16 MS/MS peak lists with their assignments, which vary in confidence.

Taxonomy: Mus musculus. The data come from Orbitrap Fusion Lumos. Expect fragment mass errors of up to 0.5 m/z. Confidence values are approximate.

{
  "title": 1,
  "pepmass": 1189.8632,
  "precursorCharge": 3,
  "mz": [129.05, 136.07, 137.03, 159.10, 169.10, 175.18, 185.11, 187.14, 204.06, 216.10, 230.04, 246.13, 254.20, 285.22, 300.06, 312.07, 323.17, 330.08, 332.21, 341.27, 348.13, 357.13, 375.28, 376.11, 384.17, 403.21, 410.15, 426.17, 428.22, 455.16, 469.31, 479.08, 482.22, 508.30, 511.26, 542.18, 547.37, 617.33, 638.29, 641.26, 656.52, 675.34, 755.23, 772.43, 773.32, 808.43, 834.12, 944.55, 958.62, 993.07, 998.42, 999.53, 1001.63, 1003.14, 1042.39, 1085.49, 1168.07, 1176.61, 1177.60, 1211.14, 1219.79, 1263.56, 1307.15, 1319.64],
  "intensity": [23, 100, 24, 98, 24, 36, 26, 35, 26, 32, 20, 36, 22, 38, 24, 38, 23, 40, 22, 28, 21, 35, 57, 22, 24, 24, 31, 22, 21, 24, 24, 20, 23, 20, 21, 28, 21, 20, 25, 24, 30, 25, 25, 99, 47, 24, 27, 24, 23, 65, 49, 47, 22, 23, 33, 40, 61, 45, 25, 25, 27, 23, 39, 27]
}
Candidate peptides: unknown
Measured neutral mass: 3566.568 Da

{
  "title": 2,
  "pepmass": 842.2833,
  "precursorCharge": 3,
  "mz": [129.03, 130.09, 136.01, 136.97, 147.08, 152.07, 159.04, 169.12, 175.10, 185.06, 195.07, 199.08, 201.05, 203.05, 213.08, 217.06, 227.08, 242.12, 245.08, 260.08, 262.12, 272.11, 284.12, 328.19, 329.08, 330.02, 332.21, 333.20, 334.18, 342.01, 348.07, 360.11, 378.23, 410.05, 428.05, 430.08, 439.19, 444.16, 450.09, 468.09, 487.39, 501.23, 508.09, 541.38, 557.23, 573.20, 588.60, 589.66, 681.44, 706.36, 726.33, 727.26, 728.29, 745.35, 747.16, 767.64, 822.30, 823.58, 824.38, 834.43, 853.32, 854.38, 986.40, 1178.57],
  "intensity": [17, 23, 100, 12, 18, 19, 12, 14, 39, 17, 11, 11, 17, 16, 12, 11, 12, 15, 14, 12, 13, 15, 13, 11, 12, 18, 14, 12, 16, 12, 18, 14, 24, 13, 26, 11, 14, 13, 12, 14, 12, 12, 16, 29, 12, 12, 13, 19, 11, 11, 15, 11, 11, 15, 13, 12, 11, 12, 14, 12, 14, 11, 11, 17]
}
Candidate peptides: unassigned
Measured neutral mass: 2523.828 Da

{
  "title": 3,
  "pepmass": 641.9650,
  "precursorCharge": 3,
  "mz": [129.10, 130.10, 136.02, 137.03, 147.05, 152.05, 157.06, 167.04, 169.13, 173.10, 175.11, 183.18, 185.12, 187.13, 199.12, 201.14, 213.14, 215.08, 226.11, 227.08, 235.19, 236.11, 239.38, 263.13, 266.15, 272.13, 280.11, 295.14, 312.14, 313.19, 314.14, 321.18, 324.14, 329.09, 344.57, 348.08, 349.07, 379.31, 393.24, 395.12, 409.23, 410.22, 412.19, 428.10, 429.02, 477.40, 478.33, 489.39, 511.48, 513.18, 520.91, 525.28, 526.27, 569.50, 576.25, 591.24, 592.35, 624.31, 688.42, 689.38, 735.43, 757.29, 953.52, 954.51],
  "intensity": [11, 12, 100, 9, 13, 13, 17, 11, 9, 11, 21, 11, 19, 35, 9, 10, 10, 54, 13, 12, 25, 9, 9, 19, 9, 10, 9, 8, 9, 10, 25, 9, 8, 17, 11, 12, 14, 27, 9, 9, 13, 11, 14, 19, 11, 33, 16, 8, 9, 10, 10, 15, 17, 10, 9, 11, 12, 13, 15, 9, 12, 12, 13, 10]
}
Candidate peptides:
1. SPQVLYSPVS(ph)PLS(ph)PHR - 98%
Chemical formula: C80H128N22O29P2; Protein match: Protein bassoon (Bsn, O88737); Organism: Mus musculus; Measured neutral mass: 1922.873 Da; Order not shown by the fragments: S1-P2, Y6-L12
Labelled peaks: 175.11 y1 +R, 312.14 y2 +H, 409.23 y3 +P, 576.25 y4 +S(ph), 185.12 b2 +SP, 313.19 b3 +Q, 412.19 b4 +V, 525.28 b5 +L, 591.24 y5-H3PO4, 167.04 b2-H2O, 520.91 b10-H3PO4 2+, 295.14 b3-H2O or y2-NH3, 477.40 b9-H2O 2+ or y7 2+, 688.42 y6-H3PO4 or b6, 953.52 b9-H2O or y7, 136.02 imm. Y

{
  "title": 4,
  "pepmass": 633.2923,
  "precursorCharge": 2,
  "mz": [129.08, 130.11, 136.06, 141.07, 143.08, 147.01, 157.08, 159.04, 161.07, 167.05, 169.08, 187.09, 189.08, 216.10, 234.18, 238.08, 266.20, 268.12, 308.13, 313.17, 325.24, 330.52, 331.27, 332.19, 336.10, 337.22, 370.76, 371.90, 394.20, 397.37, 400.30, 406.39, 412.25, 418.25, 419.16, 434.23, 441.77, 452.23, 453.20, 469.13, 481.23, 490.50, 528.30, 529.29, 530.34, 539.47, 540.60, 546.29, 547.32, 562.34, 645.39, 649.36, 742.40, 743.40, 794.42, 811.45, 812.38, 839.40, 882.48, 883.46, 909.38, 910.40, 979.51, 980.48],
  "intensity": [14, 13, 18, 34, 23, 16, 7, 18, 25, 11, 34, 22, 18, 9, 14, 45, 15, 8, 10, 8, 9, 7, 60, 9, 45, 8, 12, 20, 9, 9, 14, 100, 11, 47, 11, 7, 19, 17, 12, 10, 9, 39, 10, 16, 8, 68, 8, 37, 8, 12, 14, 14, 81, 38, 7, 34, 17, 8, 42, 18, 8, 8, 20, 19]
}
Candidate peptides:
1. STPAS(ph)PVQSPSK - 99%
Chemical formula: C50H85N14O22P; Protein match: Beta-adducin (Add2, Q9QYB8); Organism: Mus musculus; Measured neutral mass: 1264.570 Da; Order not shown by the fragments: S1-T2
Labelled peaks: 147.01 y1 +K, 234.18 y2 +S, 331.27 y3 +P, 418.25 y4 +S, 546.29 y5 +Q, 645.39 y6 +V, 742.40 y7 +P, 371.90 y7 2+, 909.38 y8 +S(ph), 980.48 y9 +A, 539.47 y10 2+ +P, 189.08 b2 +ST, 129.08 y1-H2O, 216.10 y2-H2O, 313.17 y3-H2O, 528.30 y5-H2O, 529.29 y5-NH3, 811.45 y8-H3PO4, 406.39 y8-H3PO4 2+, 882.48 y9-H3PO4, 441.77 y9-H3PO4 2+, 979.51 y10-H3PO4, 268.12 b3-H2O, 161.07 a2, 490.50 y10-H3PO4 2+ or y9 2+, 419.16 y4 isotope, 547.32 y5 isotope, 743.40 y7 isotope, 812.38 y8-H3PO4 isotope, 883.46 y9-H3PO4 isotope

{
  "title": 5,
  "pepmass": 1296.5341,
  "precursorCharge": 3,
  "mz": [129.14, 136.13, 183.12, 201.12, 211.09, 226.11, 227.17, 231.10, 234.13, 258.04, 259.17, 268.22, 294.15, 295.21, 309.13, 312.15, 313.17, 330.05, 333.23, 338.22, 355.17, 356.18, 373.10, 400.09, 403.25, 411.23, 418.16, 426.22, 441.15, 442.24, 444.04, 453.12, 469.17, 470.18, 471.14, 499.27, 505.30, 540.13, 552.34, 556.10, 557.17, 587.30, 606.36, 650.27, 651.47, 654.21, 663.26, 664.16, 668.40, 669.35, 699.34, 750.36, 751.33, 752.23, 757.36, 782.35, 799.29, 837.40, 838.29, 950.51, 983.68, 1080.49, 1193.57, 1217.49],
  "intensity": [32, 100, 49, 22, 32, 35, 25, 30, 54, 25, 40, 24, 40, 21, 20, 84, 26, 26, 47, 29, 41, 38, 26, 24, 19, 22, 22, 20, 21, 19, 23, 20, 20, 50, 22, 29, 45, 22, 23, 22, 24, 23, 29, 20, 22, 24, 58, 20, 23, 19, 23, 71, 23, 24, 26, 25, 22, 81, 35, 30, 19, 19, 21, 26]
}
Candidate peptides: none found
Measured neutral mass: 3886.580 Da

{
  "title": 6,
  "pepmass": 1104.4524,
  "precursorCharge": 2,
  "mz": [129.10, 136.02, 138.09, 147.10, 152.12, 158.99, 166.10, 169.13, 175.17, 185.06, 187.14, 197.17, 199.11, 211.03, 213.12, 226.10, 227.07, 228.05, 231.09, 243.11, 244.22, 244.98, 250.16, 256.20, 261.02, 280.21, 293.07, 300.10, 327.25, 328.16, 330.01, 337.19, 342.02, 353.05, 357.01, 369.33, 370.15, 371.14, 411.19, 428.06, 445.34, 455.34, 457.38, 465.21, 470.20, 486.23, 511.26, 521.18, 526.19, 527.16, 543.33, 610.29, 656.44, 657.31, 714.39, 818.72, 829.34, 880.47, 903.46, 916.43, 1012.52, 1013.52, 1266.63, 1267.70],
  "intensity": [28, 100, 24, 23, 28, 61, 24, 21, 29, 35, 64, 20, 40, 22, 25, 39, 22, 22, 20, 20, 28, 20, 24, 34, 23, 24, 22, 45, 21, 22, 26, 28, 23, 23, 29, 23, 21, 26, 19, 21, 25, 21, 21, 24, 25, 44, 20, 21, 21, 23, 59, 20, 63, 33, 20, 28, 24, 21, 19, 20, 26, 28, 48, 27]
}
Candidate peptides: unassigned
Measured neutral mass: 2206.890 Da

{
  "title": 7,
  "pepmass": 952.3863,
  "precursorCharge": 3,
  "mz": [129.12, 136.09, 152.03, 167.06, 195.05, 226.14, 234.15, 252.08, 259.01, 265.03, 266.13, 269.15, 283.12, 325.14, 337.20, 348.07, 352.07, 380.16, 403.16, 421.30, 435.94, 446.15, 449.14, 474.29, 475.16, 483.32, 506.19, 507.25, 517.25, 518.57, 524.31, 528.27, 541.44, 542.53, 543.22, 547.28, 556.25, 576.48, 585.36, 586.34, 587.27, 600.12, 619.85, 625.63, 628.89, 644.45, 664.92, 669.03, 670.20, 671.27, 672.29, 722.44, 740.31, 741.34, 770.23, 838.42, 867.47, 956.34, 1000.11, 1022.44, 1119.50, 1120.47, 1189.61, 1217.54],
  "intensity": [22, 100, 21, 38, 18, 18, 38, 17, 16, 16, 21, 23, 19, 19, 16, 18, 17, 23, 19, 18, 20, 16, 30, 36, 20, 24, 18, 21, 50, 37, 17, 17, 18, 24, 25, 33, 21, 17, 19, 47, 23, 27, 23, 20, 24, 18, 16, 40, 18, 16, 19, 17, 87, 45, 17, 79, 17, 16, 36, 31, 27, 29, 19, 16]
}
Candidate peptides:
1. GAHAHSGPTS(ph)AGSSSVPS(ph)PGQPGS(ph)PSVSK - 20%
2. GAHAHSGPTSAGSSS(ph)VPS(ph)PGQPGS(ph)PSVSK - 20%
3. GAHAHS(ph)GPTSAGSSSVPS(ph)PGQPGS(ph)PSVSK - 15%
4. GAHAHSGPT(ph)SAGSSSVPS(ph)PGQPGS(ph)PSVSK - 15%
The doubt is over which residue is modified.
Measured neutral mass: 2854.137 Da
Labelled peaks, assuming the first: 234.15 y2 +SK, 167.06 y3 2+ +V, 517.25 y5 +PS, 741.34 y7 +GS(ph), 838.42 y8 +P, 1120.47 y11 +PGQ, 1119.50 y22 2+, 129.12 b2 +GA, 266.13 b3 +H, 337.20 b4 +A, 474.29 b5 +H, 556.25 b12 2+, 586.34 y6-H3PO4, 740.31 y8-H3PO4, 1189.61 y12-H3PO4, 543.22 b6-H2O, 507.25 b12-H3PO4 2+, 587.27 y6-H3PO4 isotope

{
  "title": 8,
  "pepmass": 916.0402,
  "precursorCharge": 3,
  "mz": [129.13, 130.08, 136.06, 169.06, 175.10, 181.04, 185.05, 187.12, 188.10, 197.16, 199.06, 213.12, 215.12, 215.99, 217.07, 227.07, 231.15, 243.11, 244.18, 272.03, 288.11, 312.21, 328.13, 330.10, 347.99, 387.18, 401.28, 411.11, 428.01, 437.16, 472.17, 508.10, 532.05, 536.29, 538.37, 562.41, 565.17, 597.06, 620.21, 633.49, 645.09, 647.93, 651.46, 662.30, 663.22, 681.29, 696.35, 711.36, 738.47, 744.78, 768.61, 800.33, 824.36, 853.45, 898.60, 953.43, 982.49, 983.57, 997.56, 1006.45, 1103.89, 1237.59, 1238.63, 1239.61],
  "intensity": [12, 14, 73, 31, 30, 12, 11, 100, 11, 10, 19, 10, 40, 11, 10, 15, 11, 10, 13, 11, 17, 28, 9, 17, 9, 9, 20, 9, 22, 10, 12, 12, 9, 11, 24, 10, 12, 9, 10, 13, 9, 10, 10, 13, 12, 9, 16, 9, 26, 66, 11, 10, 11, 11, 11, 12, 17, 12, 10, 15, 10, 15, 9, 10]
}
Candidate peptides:
1. TLEPVDTEEDS(ph)DAS(ph)DEDSLHLLR - 60%
2. TLEPVDT(ph)EEDSDAS(ph)DEDSLHLLR - 30%
3. TLEPVDT(ph)EEDS(ph)DASDEDSLHLLR - 5%
The doubt is over which residue is modified.
Protein match: Periodic tryptophan protein 2 homolog (Pwp2, Q8BU03); Organism: Mus musculus; Measured neutral mass: 2745.099 Da
Labelled peaks, assuming the first: 175.10 y1 +R, 288.11 y2 +L, 401.28 y3 +L, 538.37 y4 +H, 651.46 y5 +L, 738.47 y6 +S, 853.45 y7 +D, 982.49 y8 +E, 1103.89 y18 2+, 215.12 b2 +TL, 997.56 y17-H3PO4 2+, 197.16 b2-H2O, 898.60 b16-H3PO4 2+, 187.12 a2, 1237.59 y11-H3PO4 or b22-H3PO4 2+, 983.57 y8 isotope

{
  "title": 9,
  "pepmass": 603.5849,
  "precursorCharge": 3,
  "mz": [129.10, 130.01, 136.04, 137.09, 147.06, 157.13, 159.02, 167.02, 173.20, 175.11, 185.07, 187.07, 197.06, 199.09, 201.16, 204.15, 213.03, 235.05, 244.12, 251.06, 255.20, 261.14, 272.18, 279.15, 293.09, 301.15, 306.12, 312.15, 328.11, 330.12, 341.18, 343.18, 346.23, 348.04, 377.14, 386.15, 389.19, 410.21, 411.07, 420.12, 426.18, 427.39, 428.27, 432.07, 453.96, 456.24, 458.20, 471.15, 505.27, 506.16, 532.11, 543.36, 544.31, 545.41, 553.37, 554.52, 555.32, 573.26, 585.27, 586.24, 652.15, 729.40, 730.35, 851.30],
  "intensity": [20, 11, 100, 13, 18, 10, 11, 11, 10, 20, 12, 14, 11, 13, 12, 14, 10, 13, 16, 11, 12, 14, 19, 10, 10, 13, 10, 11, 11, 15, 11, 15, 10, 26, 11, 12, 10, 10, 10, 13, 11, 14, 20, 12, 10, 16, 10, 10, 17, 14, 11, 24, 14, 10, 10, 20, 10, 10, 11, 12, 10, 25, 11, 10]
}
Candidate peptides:
1. T(ph)RS(ph)PS(ph)PTLGESLAPR - 45%
2. TRS(ph)PS(ph)PT(ph)LGESLAPR - 30%
3. T(ph)RS(ph)PSPT(ph)LGESLAPR - 20%
4. T(ph)RSPS(ph)PT(ph)LGESLAPR - 5%
The doubt is over which residue is modified.
Protein match: Pleckstrin homology-like domain family B member 1 (Phldb1, Q6PDH0); Organism: Mus musculus; Measured neutral mass: 1807.733 Da
Labelled peaks, assuming the first: 175.11 y1 +R, 272.18 y2 +P, 343.18 y3 +A, 456.24 y4 +L, 543.36 y5 +S, 729.40 y7 +GE, 157.13 y1-H2O, 204.15 b3-H3PO4 2+, 730.35 y7 isotope

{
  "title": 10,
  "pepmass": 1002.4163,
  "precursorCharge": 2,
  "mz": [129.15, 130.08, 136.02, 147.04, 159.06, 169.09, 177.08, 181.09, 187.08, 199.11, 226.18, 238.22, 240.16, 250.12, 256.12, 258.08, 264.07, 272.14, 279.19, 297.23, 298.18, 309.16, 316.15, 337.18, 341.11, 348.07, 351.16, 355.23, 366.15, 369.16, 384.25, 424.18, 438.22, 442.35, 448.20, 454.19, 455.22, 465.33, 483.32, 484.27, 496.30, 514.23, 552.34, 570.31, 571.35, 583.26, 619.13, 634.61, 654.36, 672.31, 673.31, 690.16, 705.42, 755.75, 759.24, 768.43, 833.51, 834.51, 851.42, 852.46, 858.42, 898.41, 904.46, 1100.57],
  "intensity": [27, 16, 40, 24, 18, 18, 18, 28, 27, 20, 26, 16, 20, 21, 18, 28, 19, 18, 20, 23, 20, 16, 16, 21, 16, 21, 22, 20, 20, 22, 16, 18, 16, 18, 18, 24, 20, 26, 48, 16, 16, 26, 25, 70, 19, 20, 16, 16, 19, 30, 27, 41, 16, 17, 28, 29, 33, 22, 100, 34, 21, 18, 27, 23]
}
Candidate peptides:
1. KPASVSPTT(ph)PTS(ph)PTEGEAS - 75%
2. KPASVSPTT(ph)PT(ph)SPTEGEAS - 10%
The doubt is over which residue is modified.
Protein match: Cytoplasmic dynein 1 light intermediate chain 1 (Dync1li1, Q8R1Q8); Organism: Mus musculus; Measured neutral mass: 2002.818 Da
Labelled peaks, assuming the first: 177.08 y2 +AS, 690.16 y7, 226.18 b2 +KP, 297.23 b3 +A, 384.25 b4 +S, 483.32 b5 +V, 570.31 b6 +S, 768.43 b8 +PT, 159.06 y2-H2O, 672.31 y7-H2O, 759.24 y8-H3PO4, 279.19 b3-H2O, 366.15 b4-H2O, 465.33 b5-H2O, 552.34 b6-H2O, 851.42 b9-H3PO4, 484.27 b5 isotope, 571.35 b6 isotope, 852.46 b9-H3PO4 isotope

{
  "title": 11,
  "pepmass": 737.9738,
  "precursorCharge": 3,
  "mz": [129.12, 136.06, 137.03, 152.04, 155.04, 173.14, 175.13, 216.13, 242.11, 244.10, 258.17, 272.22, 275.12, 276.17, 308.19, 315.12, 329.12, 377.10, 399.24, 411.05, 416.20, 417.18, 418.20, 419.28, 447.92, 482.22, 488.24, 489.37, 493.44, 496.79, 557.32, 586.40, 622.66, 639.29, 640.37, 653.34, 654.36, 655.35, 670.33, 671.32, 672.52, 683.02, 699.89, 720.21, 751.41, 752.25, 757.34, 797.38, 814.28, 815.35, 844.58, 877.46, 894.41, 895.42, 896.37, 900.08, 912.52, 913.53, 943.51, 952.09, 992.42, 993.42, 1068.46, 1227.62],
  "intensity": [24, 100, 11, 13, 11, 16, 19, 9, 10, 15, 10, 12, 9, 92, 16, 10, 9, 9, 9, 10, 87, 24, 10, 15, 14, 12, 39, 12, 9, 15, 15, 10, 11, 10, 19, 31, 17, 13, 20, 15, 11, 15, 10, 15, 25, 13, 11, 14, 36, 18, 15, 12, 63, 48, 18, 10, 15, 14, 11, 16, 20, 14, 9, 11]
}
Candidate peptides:
1. LSQSVHHGAS(ph)SEGSLS(ph)PDTR - 40%
2. LSQSVHHGASS(ph)EGSLS(ph)PDTR - 25%
3. LSQS(ph)VHHGASSEGSLS(ph)PDTR - 20%
4. LSQSVHHGASSEGS(ph)LS(ph)PDTR - 10%
The doubt is over which residue is modified.
Protein match: Actin-binding protein WASF3 (Wasf3, Q8VHI6); Organism: Mus musculus; Measured neutral mass: 2210.900 Da
Labelled peaks, assuming the first: 175.13 y1 +R, 276.17 y2 +T, 488.24 y4 +PD, 912.52 y8, 329.12 b3 +LSQ, 416.20 b4 +S, 586.40 b11 2+, 557.32 y5-H3PO4, 757.34 y7-H3PO4, 894.41 y8-H2O, 943.51 y9-H3PO4, 399.24 b4-NH3, 173.14 a2, 258.17 y2-H2O or b5 2+, 670.33 y6-H3PO4 or b13-H2O 2+, 814.28 y8-H3PO4 or b16-H3PO4 2+, 417.18 b4 isotope, 489.37 y4 isotope

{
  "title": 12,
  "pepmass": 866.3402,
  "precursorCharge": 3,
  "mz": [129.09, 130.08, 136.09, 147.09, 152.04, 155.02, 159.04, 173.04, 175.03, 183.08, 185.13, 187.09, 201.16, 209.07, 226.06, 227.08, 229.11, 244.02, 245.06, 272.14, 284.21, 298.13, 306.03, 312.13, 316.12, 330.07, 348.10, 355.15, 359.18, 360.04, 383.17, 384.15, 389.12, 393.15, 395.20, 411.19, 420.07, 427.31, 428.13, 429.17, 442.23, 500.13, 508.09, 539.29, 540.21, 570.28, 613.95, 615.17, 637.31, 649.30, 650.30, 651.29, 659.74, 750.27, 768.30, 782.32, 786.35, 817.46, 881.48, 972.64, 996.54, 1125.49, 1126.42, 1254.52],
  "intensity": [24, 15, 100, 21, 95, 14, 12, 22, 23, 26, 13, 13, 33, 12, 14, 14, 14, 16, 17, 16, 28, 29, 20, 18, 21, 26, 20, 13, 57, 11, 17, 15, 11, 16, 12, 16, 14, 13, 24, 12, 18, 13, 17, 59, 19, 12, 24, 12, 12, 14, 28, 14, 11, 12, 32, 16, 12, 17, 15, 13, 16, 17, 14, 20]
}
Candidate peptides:
1. EADIDSS(ph)DESDVEEDVDQPSAHK - 40%
2. EADIDSSDES(ph)DVEEDVDQPSAHK - 35%
3. EADIDS(ph)SDESDVEEDVDQPSAHK - 25%
The doubt is over which residue is modified.
Protein match: Cleavage and polyadenylation specificity factor subunit 2 (Cpsf2, O35218); Organism: Mus musculus; Measured neutral mass: 2595.999 Da
Labelled peaks, assuming the first: 147.09 y1 +K, 284.21 y2 +H, 355.15 y3 +A, 442.23 y4 +S, 539.29 y5 +P, 782.32 y7 +DQ, 881.48 y8 +V, 996.54 y9 +D, 1125.49 y10 +E, 1254.52 y11 +E, 201.16 b2 +EA, 316.12 b3 +D, 129.09 y1-H2O, 649.30 y6-H2O, 650.30 y6-NH3, 183.08 b2-H2O, 298.13 b3-H2O, 411.19 b4-H2O, 173.04 a2, 540.21 y5 isotope, 651.29 y6-NH3 isotope, 1126.42 y10 isotope

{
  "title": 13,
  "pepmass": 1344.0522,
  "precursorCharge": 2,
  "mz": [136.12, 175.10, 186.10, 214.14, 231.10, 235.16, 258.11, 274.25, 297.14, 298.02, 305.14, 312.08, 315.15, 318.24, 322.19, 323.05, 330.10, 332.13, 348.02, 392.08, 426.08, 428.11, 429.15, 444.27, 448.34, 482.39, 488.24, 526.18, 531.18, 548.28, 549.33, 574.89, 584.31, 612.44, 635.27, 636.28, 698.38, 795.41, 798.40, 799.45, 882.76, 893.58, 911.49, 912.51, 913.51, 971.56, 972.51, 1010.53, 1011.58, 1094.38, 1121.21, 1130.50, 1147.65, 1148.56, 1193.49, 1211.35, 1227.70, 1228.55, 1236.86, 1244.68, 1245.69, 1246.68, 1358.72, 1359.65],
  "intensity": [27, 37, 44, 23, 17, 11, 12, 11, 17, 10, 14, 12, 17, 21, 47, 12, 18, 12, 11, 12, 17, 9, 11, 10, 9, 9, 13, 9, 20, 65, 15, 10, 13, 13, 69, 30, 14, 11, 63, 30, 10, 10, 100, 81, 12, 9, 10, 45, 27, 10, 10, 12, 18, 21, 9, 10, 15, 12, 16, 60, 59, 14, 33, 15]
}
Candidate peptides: unassigned
Measured neutral mass: 2686.090 Da

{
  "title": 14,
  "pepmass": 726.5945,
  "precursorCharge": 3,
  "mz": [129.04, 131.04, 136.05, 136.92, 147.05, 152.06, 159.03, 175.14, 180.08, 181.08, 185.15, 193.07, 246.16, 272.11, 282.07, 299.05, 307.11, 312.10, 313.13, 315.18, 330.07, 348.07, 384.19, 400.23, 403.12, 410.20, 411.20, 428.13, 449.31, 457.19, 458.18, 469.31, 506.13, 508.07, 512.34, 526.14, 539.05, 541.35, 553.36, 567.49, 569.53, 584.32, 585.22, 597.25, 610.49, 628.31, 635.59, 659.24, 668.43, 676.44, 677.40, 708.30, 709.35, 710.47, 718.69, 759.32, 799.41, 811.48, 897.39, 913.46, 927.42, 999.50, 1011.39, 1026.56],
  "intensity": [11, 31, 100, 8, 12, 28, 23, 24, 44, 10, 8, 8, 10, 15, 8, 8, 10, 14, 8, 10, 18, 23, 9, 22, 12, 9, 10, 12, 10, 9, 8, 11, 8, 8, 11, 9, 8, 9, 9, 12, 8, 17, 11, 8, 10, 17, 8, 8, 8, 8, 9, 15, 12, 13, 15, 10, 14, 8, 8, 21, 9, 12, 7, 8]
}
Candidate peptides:
1. SASS(ph)DT(ph)SEELNSQDS(ph)PKR - 40%
2. SASS(ph)DTS(ph)EELNSQDS(ph)PKR - 20%
3. SASSDT(ph)S(ph)EELNSQDS(ph)PKR - 15%
4. SAS(ph)SDT(ph)SEELNSQDS(ph)PKR - 10%
The doubt is over which residue is modified.
Protein match: Na(+)/H(+) exchange regulatory cofactor NHE-RF1 (Nherf1, P70441); Organism: Mus musculus; Measured neutral mass: 2176.762 Da
Labelled peaks, assuming the first: 175.14 y1 +R, 400.23 y3 +PK, 897.39 y7, 449.31 y7 2+, 1011.39 y8 +N, 159.03 b2 +SA, 246.16 b3 +S, 469.31 y4-H3PO4, 799.41 y7-H3PO4, 913.46 y8-H3PO4, 1026.56 y9-H3PO4, 315.18 b4-H3PO4, 635.59 b12-H3PO4 2+, 131.04 a2, 584.32 y5-H3PO4 or b10 2+

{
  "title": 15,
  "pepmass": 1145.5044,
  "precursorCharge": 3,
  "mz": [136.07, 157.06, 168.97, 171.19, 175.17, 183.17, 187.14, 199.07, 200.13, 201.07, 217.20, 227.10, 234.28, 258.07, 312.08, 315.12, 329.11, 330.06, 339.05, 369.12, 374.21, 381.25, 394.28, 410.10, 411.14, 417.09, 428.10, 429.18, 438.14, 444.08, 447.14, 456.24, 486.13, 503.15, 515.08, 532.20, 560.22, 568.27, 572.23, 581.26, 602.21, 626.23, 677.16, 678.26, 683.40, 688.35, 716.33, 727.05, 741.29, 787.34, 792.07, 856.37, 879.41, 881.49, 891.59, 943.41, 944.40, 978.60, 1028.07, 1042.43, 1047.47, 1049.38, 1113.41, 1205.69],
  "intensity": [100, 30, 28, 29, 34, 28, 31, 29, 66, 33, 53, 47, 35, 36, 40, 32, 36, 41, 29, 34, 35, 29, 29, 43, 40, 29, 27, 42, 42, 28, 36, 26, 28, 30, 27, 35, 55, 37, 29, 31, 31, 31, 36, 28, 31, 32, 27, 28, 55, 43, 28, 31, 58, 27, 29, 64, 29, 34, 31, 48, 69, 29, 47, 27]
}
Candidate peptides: not identified
Measured neutral mass: 3433.491 Da

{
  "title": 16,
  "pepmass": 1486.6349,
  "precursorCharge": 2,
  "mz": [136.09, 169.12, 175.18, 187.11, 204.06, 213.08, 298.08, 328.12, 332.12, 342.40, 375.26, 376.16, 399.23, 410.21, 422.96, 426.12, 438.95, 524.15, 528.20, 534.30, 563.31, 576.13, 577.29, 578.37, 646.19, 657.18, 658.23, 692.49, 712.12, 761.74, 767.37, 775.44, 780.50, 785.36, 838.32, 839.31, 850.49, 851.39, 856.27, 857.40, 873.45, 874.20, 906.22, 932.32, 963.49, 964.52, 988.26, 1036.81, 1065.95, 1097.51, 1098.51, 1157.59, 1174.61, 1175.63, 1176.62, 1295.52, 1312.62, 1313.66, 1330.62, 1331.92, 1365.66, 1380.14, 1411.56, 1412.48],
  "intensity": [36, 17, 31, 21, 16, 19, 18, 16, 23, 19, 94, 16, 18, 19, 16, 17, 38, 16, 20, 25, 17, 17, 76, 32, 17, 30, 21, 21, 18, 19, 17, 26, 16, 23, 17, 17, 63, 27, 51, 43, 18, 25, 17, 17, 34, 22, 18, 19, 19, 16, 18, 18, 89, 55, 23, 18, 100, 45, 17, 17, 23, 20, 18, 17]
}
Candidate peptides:
1. ETEGEEQAQLLHVS(ph)S(ph)PNLASDSDLSR - 90%
Chemical formula: C115H188N34O54P2; Protein match: Potassium voltage-gated channel subfamily A member 1 (Kcna1, P16388); Organism: Mus musculus; Measured neutral mass: 2971.255 Da; Order not shown by the fragments: E1-H12, V13-S15, P16-N17, A19-S20, S22-D23, L24-S25
Labelled peaks: 175.18 y1 +R, 375.26 y3 +LS, 577.29 y5 +SD, 692.49 y6 +D, 850.49 y8 +AS, 963.49 y9 +L, 1174.61 y11 +PN, 1365.66 b12, 1157.59 y11-NH3, 213.08 b2-H2O, 399.23 b4-H2O, 528.20 b5-H2O, 657.18 b6-H2O, 785.36 b7-H2O, 856.27 b8-H2O, 1097.51 b10-H2O, 1098.51 b10-NH3, 767.37 b14-H3PO4 2+, 332.12 a3, 376.16 y3 isotope, 578.37 y5 isotope, 851.39 y8 isotope, 964.52 y9 isotope, 1175.63 y11 isotope